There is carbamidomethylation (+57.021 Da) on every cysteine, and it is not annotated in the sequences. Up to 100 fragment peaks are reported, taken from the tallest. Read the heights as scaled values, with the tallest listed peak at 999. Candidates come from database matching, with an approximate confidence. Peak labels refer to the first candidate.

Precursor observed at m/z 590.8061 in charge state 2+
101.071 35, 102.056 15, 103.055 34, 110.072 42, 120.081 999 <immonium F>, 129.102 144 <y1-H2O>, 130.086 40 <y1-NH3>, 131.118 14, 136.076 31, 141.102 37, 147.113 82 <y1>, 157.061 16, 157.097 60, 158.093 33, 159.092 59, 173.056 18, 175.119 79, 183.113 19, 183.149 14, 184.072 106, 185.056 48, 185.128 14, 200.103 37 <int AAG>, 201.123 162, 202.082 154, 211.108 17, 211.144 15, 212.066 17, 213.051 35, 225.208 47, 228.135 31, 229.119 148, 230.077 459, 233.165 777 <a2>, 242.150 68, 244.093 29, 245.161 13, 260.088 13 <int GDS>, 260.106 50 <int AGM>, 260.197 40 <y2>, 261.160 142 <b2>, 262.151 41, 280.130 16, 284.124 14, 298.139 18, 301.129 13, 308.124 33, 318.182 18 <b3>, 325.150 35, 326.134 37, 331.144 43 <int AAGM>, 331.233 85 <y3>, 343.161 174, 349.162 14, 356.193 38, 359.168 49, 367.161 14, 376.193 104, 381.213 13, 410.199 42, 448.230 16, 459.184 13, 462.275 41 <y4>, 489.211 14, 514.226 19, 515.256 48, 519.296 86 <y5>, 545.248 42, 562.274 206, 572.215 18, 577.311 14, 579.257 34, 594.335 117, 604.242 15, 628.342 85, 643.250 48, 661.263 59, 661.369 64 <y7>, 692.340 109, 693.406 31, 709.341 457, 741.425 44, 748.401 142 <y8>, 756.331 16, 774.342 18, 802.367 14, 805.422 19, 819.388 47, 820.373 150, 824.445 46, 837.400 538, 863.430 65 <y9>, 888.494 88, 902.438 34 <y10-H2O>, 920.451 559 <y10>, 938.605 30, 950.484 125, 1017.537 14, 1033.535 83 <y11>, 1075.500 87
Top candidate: FLGDSAAGMAIK
Chance of being right: 0.99
Runners-up: -
Modified residues: none
Molecular formula: C52H85N13O16S
Calculated mass: 1179.5958 Da
Mass error: +1.6 ppm
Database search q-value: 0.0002
Protein: Hypoxia up-regulated protein 1 (Hyou1, Q9JKR6)

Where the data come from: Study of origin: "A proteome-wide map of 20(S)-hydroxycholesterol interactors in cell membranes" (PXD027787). Sample origin: Mus musculus. Biotinylated probe pulldowns from NIH3T3 cell lysates; on-bead reduction, alkylation and trypsin digestion; C18 stage-tip desalting; TMT6/TMT10 labelling or label-free; Orbitrap Eclipse with real-time search and Q Exactive HF. Sample conditions: strain: NIH3T3; material: cell lysate; extract: biotinylated 20(S)-hydroxycholesterol probe pulldown. Peptides were generated by digestion with trypsin. Fragmented using HCD.